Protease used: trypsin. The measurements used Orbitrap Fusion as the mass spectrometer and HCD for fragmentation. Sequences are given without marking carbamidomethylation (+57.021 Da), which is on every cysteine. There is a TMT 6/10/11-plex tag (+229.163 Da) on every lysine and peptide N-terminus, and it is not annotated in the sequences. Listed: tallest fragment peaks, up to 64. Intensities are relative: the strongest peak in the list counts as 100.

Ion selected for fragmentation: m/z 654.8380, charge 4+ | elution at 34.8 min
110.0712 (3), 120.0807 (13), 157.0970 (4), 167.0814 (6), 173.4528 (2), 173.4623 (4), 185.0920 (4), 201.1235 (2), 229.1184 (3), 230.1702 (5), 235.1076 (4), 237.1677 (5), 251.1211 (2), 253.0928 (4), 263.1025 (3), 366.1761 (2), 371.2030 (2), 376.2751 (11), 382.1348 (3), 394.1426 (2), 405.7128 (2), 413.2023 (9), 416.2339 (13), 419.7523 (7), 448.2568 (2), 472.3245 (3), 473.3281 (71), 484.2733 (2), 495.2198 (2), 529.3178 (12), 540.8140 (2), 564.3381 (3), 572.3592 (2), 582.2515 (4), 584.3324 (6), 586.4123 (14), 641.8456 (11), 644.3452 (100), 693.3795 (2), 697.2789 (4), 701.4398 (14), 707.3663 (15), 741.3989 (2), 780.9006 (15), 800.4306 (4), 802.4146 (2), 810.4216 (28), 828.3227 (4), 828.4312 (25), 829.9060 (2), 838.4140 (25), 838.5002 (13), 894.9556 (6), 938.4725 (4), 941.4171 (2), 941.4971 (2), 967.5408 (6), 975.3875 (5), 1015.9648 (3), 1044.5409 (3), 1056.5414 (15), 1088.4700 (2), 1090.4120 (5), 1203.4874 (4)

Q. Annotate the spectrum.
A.
| m/z | ion |
|---|---|
| 376.28 | y1 +K |
| 473.33 | y2 +P |
| 237.17 | y2 2+ |
| 586.41 | y3 +I |
| 701.44 | y4 +D |
| 838.50 | y5 +H |
| 419.75 | y5 2+ |
| 967.54 | y6 +E |
| 484.27 | y6 2+ |
| 540.81 | y7 2+ +L |
| 584.33 | y8 2+ +S |
| 641.85 | y9 2+ +D |
| 707.37 | y10 2+ +M |
| 780.90 | y11 2+ +F |
| 838.41 | y12 2+ +D |
| 894.96 | y13 2+ +L |
| 938.47 | y14 2+ +S |
| 416.23 | b2 +AD |
| 529.32 | b3 +L |
| 644.35 | b4 +D |
| 741.40 | b5 +P |
| 828.43 | b6 +S |
| 1056.54 | b8 +LD |
| 1015.96 | b16 2+ |
| 829.91 | y12-NH3 2+ |
| 810.42 | b6-H2O |
| 800.43 | a6 |
| 157.10 | internal-PS-CO |
| 167.08 | internal-PS-H2O |
| 185.09 | internal-PS |
| 201.12 | internal-SL |
| 229.12 | internal-DL |
| 235.11 | internal-DF-CO |
| 253.09 | internal-HD |
| 263.10 | internal-DF |
| 366.18 | internal-HDI |
| 382.13 | internal-EHD |
| 394.14 | internal-DFM |
| 413.20 | internal-LDPS |
| 495.22 | internal-LEHD |
| 110.07 | immonium H |
| 120.08 | immonium F |
| 230.17 | cleaved tag |

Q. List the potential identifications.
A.
* ADLDPSLDFMDSLEHDIPK: 99%
Further peaks fit a co-eluting peptide: TLNDELEIIEGMK [z=3] - y3 564.34, y4 693.38, b5 802.41, b7 1044.54